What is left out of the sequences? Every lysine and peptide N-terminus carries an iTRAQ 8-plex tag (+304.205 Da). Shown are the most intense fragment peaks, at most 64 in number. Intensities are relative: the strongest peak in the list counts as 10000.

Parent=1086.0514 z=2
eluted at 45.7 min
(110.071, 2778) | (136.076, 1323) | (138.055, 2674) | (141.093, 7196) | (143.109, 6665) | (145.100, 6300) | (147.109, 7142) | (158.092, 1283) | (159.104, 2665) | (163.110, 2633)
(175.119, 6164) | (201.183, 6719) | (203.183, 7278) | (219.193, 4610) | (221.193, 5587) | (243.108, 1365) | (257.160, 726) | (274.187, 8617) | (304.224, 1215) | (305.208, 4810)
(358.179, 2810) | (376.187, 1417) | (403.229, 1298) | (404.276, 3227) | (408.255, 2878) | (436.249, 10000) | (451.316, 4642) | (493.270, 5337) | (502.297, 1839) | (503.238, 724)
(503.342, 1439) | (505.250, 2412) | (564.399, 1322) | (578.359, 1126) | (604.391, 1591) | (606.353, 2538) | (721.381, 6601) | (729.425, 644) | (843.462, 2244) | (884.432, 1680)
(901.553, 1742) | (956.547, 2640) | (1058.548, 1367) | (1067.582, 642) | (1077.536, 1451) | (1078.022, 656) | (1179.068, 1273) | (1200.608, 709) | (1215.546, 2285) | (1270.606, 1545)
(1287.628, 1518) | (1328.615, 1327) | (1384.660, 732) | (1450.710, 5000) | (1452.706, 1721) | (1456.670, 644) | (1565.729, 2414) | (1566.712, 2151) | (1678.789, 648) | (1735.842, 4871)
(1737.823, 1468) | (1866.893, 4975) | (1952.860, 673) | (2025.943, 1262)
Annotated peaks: y1 at 175.119; y2 at 274.187; y3 at 403.229; y4 at 502.297; y6 at 729.425; y7 at 843.462; y8 at 956.547; y10 at 1200.608; y11 at 1287.628; y12 at 1450.710; y13 at 1565.729; y14 at 1678.789; y15 at 1735.842; b1 at 436.249; b2 at 493.270; b3 at 606.353; b4 at 721.381; b5 at 884.432; b8 at 1215.546; b9 at 1328.615; y1-NH3 at 158.092; y2-NH3 at 257.160; y9-H2O at 1067.582; y11-NH3 at 1270.606; a1 at 408.255; a3 at 578.359; prec-NH3^2+ at 1077.536; int. NQ at 243.108; imm Y at 136.076; whole tag at 305.208
Best candidate: MGLDYSDEINQVVEVR - 99%
Mods: only the fixed ones
Formula: C86[13C]7H151N24[15N]O32S
Calculated mass: 2170.0883 Da
Cleavages seen: 13 of 15
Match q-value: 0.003
Order not shown by the fragments: D7-E8, Q11-V12

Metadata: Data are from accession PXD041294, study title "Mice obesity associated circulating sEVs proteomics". The protein sample was treated with trypsin for digestion. Data were collected on Q Exactive.